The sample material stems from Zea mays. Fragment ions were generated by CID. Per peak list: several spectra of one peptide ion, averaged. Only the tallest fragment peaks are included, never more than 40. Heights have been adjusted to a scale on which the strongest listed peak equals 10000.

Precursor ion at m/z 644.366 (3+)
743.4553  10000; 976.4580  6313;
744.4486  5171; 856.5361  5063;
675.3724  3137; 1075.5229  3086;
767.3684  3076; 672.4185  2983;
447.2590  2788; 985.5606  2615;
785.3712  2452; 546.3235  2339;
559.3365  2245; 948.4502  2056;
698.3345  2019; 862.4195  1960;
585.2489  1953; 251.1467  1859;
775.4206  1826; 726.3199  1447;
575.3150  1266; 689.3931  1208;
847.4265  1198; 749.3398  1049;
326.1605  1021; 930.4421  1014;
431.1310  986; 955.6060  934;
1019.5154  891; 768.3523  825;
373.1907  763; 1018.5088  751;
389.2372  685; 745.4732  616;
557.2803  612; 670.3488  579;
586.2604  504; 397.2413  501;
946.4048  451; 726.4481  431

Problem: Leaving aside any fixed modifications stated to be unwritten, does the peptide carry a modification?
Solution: Yes. Present: deamidation on N7.

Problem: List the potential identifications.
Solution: HLPVVEN[+0.9840]GEVIAILDIAK, probability 99%

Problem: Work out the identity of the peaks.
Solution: 251.1467 [b2], 431.1310 [internal EN[+0.9840]GE], 559.3365 [y5], 672.4185 [y6], 675.3724 [b6], 743.4553 [y7], 744.4486 [y7 13C], 856.5361 [y8], 955.6060 [y9], 976.4580 [b9], 1075.5229 [b10]

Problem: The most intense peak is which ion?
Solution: Identity of m/z 743.4553: y7 - the last 7 residues (AILDIAK), charge 1+.

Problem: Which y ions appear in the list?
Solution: y5, y6, y7, y8 and y9.